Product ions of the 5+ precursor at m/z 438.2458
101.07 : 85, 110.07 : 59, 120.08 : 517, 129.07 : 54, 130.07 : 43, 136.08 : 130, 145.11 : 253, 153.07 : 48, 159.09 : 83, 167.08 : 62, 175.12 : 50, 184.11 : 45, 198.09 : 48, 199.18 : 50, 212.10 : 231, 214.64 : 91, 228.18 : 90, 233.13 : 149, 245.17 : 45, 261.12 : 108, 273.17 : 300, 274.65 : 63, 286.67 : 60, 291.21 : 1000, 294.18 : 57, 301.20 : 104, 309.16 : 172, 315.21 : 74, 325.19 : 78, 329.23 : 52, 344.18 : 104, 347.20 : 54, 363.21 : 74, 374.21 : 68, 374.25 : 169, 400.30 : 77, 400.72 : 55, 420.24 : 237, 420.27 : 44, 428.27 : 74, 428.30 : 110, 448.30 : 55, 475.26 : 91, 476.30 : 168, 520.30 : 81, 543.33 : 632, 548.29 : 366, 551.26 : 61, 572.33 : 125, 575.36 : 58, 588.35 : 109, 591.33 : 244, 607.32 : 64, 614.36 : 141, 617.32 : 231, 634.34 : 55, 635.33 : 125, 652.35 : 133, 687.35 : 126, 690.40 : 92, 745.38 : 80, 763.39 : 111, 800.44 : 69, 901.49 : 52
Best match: (itraq4)-LGLDFPNLPYLIDGSHK(itraq4) (99%)
Modifications: an iTRAQ 4-plex tag on the N-terminus and an iTRAQ 4-plex tag on K17 | Precursor mass error: -2.4 ppm | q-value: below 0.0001 | Measured neutral mass: 2186.193 Da
Peak assignments:
110.07	immonium H
120.08	immonium F
136.08	immonium Y
145.11	cleaved tag
184.11	internal PN-CO
212.10	internal PN
214.64	y2++
233.13	internal PY-CO
261.12	internal PY
286.67	y4++
291.21	y1+
315.21	b2+
325.19	internal PNL
344.18	y5++
374.21	internal LPY
400.30	a3+
400.72	y6++
428.30	b3+
543.33	b4+
572.33	y4+
687.35	y5+
690.40	b5+
800.44	y6+
901.49	b7+

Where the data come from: Sample source (organism): Mus musculus. Recorded for this sample: material: sperm; itraq mix: Cmtm4 knockout and wild type. The protease here was trypsin. The measurements were made on Q Exactive.